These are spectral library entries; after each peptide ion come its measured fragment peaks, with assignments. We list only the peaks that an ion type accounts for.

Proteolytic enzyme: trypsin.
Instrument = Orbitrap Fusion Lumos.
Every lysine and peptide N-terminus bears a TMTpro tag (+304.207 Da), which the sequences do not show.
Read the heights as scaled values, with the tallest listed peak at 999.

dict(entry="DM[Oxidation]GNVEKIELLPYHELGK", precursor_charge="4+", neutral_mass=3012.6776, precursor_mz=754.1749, mz_values=[110.071, 267.109, 305.216, 392.245, 398.182, 420.243, 444.267, 451.320, 508.339, 527.224, 562.351, 574.325, 574.825, 621.424, 624.308, 699.879, 738.178, 738.428, 750.470, 820.941, 877.484, 887.530, 934.028, 1147.649], intensity_values=[375, 128, 143, 140, 177, 130, 394, 410, 876, 210, 117, 341, 345, 999, 90, 429, 295, 553, 711, 631, 620, 272, 487, 319], ion=["immonium H", "internal HE", "tag ion", "a(1)", "internal PYH", "b(1)", "y(5) 2+", "y(1)", "y(2)", "internal PYHE", "internal EK", "y(7) 2+", "y(7) 2+ 13C", "y(3)", "b(3)", "b(7) 2+", "prec-CH4SO 4+", "prec-CH4SO 4+ 13C", "y(4)", "b(9) 2+", "b(10) 2+", "y(5)", "b(11) 2+", "y(7)"])
Confidence in the match: 99%

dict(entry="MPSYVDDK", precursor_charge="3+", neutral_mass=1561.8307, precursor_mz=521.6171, mz_values=[136.075, 305.215, 408.259, 436.254, 451.319, 566.345, 602.328, 620.339, 663.364, 681.374, 755.408, 765.394, 780.443, 783.403], intensity_values=[868, 261, 144, 999, 727, 406, 638, 905, 79, 841, 423, 181, 169, 553], ion=["immonium Y", "tag ion", "a(1)", "b(1)", "y(1)", "y(2)", "b(3)-H2O", "b(3)", "y(3)-H2O", "y(3)", "a(4)", "b(4)-H2O", "y(4)", "b(4)"])
Confidence in the match: 99%

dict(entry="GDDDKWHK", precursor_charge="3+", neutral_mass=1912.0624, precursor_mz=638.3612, mz_values=[305.215, 451.319, 477.266, 588.382, 592.291, 603.885, 663.354, 707.316, 774.455], intensity_values=[525, 999, 233, 681, 315, 378, 207, 488, 183], ion=["tag ion", "y(1)", "b(2)", "y(2)", "b(3)", "y(4) 2+", "b(6) 2+", "b(4)", "y(3)"])
Confidence in the match: 99%